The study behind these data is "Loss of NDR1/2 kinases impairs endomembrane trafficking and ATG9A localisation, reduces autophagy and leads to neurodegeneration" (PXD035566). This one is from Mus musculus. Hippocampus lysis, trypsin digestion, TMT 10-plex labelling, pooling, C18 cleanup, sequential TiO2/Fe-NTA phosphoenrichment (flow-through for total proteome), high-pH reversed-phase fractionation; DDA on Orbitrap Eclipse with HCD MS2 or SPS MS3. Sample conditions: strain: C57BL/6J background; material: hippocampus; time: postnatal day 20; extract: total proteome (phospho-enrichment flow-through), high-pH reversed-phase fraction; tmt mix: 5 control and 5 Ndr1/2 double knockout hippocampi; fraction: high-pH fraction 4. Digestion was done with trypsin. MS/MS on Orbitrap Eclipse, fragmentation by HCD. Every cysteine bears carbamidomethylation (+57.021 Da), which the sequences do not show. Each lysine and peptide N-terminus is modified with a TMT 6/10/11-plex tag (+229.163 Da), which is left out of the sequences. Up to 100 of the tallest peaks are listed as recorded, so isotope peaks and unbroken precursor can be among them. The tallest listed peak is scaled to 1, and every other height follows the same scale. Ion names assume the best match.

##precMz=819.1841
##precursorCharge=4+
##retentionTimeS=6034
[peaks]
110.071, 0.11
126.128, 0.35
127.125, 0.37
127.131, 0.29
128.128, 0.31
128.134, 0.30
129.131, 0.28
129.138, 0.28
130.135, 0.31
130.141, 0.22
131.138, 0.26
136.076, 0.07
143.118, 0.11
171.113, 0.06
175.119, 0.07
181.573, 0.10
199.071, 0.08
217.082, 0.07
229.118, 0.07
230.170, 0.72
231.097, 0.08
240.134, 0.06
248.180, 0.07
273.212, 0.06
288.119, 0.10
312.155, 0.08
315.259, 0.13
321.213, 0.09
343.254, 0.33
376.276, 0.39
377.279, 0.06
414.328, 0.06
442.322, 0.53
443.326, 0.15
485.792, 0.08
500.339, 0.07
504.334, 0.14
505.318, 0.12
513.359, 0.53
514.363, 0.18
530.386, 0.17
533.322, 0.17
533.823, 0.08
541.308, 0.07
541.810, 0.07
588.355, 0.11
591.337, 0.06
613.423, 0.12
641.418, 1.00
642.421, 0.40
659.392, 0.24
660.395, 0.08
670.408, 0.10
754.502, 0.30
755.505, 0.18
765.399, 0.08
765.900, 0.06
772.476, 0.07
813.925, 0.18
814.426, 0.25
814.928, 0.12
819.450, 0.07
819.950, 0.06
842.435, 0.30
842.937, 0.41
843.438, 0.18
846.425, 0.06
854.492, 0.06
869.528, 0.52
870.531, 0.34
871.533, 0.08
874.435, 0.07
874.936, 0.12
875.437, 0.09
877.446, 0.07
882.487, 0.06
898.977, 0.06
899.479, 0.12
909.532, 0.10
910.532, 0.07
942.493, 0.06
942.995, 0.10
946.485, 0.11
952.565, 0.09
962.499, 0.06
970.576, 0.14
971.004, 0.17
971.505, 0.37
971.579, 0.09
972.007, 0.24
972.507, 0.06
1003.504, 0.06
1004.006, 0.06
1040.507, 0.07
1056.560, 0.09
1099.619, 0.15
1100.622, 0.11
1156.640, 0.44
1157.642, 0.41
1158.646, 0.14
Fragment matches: immonium H (110.071); tag reporter (126.128); tag reporter (127.125); tag reporter (127.131); tag reporter (128.128); tag reporter (128.134); tag reporter (129.131); tag reporter (129.138); tag reporter (130.135); tag reporter (130.141); tag reporter (131.138); immonium Y (136.076); internal VA-CO (143.118); internal VA (171.113); internal DT-H2O (199.071); internal DT (217.082); internal LD (229.118); whole tag (230.170); internal TE (231.097); internal TEG (288.119); a1 (315.259); b1 (343.254); y1 (376.276); y1 isotope (377.279); a2 (414.328); b2 (442.322); b2 isotope (443.326); y2 (505.318); b3 (513.359); b3 isotope (514.363); y3-CH4SO (588.355); a4 (613.423); b4 (641.418); b4 isotope (642.421); y4-CH4SO (659.392); y4-CH4SO isotope (660.395); b5 (754.502); b5 isotope (755.505); y5-CH4SO (772.476); y13-CH4SO++ (842.435); y13-CH4SO++ isotope (842.937); y13-CH4SO++ 2nd isotope (843.438); b6 (869.528); b6 isotope (870.531); b6 2nd isotope (871.533); y13++ (874.435); y13++ isotope (874.936); y13++ 2nd isotope (875.437); y6-CH4SO (909.532); y6-CH4SO isotope (910.532); b7-H2O (952.565); b7 (970.576); b7 isotope (971.579); b8 (1099.619); b8 isotope (1100.622); b9 (1156.640); b9 isotope (1157.642); b9 2nd isotope (1158.646)
Candidates: {"LVAQLDTEGIGSLGPGYEDRHIAM(ox)EK": "confident, 99%"}
Theoretical neutral mass: 3272.7117 Da | Intensity explained: 76% | Backbone bonds with an ion: 12 of 25 | Protein: Immunoglobulin superfamily member 8 (Igsf8, Q8R366) | Position in protein: 356-381 | Organism: Mus musculus | Neutral mass: 3272.707 Da | Residues the ladder does not order: I10-L13, G14-M24